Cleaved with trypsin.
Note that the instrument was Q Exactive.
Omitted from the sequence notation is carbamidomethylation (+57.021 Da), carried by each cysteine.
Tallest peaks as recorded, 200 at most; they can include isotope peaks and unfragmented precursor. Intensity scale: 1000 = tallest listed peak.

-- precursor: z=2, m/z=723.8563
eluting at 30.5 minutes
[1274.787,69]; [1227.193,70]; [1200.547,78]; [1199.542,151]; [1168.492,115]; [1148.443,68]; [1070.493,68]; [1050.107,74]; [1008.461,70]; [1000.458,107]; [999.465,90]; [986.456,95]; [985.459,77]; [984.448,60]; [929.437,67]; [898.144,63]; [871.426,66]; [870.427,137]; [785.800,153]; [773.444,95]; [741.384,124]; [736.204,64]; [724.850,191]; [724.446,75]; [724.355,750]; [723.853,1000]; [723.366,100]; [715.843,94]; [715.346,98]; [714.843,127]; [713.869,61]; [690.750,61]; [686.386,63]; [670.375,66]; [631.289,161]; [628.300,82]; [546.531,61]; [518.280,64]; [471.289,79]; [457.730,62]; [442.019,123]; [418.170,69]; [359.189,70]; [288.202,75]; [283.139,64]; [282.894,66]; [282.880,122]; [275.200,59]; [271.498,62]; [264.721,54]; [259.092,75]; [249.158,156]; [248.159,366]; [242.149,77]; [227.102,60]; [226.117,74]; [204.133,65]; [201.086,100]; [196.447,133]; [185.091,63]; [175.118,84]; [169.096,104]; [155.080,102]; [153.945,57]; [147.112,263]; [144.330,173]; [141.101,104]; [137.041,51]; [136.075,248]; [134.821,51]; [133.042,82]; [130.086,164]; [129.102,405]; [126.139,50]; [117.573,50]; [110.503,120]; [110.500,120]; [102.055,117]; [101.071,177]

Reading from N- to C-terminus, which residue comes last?
Lysine (K).

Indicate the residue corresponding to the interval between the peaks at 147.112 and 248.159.
The separation is 101.047, consistent with threonine (T) at residue mass 101.048.

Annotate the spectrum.
147.112,y1 +K
248.159,y2 +T
628.300,b5
741.384,b6 +I
870.427,b7 +E
999.465,b8 +E
1070.493,b9 +A
1199.542,b10 +E
129.102,y1-18
130.086,y1-17
359.189,y3-18
714.843,precursor-18(2+)
723.853,precursor(2+)
101.071,Q immonium
102.055,E immonium
715.346,precursor-18(2+) isotope
715.843,precursor-18(2+) 2nd isotope
724.355,precursor(2+) isotope
724.850,precursor(2+) 2nd isotope
871.426,b7 isotope
1200.547,b10 isotope

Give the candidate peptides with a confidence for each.
RVQEDIEEAETK - confident

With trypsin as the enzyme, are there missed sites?
n = 1; after R1.